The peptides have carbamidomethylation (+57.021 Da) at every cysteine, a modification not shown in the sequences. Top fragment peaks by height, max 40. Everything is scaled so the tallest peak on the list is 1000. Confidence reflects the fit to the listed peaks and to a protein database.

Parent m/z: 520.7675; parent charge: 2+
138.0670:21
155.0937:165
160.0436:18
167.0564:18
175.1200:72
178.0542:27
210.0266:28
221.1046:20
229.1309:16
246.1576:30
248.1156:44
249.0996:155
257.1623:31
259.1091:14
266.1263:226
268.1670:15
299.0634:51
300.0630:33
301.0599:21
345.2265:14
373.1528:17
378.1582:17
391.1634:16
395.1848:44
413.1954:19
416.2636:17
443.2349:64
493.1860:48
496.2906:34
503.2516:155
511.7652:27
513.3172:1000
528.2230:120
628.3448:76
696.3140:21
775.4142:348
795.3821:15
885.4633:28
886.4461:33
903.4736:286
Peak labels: {"y1": 175.1200, "y2": 246.1576, "y3": 345.2265, "y4": 416.2636, "y5": 513.3172, "y5 2+": 257.1623, "y6": 628.3448, "y7": 775.4142, "y8": 903.4736, "b2": 266.1263, "b3": 413.1954, "b4": 528.2230, "b6": 696.3140, "b7": 795.3821, "y2-NH3": 229.1309, "y5-NH3": 496.2906, "y8-H2O": 885.4633, "y8-NH3": 886.4461, "y8-H2O 2+": 443.2349, "b2-H2O": 248.1156, "b2-NH3": 249.0996, "b3-H2O": 395.1848, "p-H2O 2+": 511.7652, "int PAV": 268.1670, "int QFD": 391.1634}
Plausible peptides:
  HQFDPAVAR, secure
Chemical formula: C46H69N15O13
Precursor error: +0.5 ppm
Neutral mass: 1039.520 Da

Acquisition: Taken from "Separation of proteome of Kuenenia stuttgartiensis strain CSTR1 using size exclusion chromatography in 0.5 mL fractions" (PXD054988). The origin of the sample is Candidatus Kuenenia stuttgartensis. Experimental condition: run type: fraction series; strain: CSTR1; material: cell extract; extract: size exclusion fraction F3 (0.5 mL); fraction: F3. The enzyme used for digestion was trypsin. MS instrument: Orbitrap Fusion | fragmentation: HCD.